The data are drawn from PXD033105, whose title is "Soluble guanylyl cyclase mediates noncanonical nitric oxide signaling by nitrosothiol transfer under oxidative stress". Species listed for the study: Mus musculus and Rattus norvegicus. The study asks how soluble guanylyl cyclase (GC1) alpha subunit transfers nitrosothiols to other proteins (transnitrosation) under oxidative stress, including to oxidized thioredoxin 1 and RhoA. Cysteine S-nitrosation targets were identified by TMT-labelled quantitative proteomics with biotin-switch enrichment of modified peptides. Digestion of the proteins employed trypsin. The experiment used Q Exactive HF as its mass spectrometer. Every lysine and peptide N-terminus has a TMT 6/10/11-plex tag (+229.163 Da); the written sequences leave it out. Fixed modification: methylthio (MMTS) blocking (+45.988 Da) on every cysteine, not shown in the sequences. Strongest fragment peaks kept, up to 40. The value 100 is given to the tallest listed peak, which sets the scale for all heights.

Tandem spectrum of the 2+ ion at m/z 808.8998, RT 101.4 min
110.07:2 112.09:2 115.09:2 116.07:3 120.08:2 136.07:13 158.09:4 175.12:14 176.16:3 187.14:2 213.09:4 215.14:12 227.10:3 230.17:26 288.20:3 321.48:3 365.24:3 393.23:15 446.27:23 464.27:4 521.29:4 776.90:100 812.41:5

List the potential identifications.
YAGYQM(ox)PDGTIR
Conf.: firm, 99%
Competing matches: n/a

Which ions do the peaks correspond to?
175.12: y1 | 288.20: y2 | 446.27: y4 | 393.23: b1 | 464.27: b2 | 521.29: b3 | 812.41: b5 | 158.09: y1-NH3 | 365.24: a1 | 776.90: parent-CH4SO 2+ | 112.09: immonium R-NH3 | 136.07: immonium Y | 230.17: whole tag